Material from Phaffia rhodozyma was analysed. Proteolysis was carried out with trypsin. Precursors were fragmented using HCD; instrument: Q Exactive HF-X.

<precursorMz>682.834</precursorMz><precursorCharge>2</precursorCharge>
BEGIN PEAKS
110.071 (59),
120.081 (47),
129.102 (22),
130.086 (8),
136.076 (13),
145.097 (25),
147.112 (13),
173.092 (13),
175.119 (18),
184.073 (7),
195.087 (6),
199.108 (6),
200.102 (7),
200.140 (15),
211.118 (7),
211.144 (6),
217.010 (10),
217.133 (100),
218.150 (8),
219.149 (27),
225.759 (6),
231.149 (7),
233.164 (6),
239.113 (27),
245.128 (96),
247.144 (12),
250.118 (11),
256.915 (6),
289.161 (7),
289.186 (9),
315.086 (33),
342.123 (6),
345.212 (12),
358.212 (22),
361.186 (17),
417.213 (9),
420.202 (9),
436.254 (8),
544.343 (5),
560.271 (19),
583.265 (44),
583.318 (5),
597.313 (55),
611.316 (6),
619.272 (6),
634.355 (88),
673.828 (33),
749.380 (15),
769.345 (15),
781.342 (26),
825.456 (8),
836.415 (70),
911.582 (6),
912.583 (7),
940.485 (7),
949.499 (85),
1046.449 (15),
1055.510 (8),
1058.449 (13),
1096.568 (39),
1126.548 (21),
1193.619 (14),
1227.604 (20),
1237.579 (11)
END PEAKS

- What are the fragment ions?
  imm(H) at 110.07; imm(F) at 120.08; imm(Y) at 136.08; y1 at 175.12; a2 at 211.12; b2 at 239.11; precursor-H2O²⁺ at 673.83; y6 at 825.46; y7 at 940.49; y8 at 1055.51; y9 at 1126.55; y10 at 1227.60

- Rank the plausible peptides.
  - HTADDYFNILR: 99%
Probably co-isolated: TAPFLSDPTFAAK, 2+, precursor 683.36. Ions: y1 at 147.11; b2 at 173.09; y2 at 218.15; y3 at 289.19; b4 at 417.21; y4 at 436.25; y6 at 634.36; y7 at 749.38; y8 at 836.42; y9 at 949.50; y10 at 1096.57; y11 at 1193.62